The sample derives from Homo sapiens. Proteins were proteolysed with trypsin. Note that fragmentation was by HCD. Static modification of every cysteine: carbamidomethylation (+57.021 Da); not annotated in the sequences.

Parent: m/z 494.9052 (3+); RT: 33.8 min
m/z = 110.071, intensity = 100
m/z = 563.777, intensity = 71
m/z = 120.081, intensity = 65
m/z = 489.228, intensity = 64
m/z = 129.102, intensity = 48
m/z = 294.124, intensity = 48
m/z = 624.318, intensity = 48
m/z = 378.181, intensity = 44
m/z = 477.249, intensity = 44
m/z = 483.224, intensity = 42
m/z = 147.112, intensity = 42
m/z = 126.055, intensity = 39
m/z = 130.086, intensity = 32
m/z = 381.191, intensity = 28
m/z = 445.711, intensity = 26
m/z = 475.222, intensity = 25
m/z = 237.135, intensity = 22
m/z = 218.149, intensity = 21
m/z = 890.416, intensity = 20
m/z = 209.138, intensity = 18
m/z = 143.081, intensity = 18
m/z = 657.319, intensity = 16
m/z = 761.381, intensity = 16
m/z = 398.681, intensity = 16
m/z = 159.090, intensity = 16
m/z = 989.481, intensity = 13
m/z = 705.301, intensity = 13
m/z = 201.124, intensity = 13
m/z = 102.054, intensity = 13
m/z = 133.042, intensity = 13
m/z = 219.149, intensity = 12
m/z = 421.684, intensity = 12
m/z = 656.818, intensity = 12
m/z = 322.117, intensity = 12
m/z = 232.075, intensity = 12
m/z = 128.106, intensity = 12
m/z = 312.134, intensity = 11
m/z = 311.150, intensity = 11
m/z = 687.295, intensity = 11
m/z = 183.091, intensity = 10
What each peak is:
147.11,y1
218.15,y2
378.18,y3
477.25,y4
624.32,y5
761.38,y6
381.19,y6(2+)
890.42,y7
445.71,y7(2+)
989.48,y8
563.78,y9(2+)
656.82,y10(2+)
129.10,y1-H2O
130.09,y1-NH3
201.12,y2-NH3
705.30,b5-NH3
421.68,b6-NH3(2+)
143.08,a1
489.23,precursor-NH3(3+)
209.14,internal HV-CO
232.08,internal CA
237.14,internal HV
102.05,imm E
110.07,imm H
120.08,imm F
133.04,imm C(cam)
159.09,imm W
657.32,y10(2+) M+1
Interpretation: [+42.0106]-QWHVEHFVCAK (99%)
Modifications: acetylation on the N-terminus | Elemental formula: C68H95N19O17S | Intensity explained: 78% | Order not shown by the fragments: none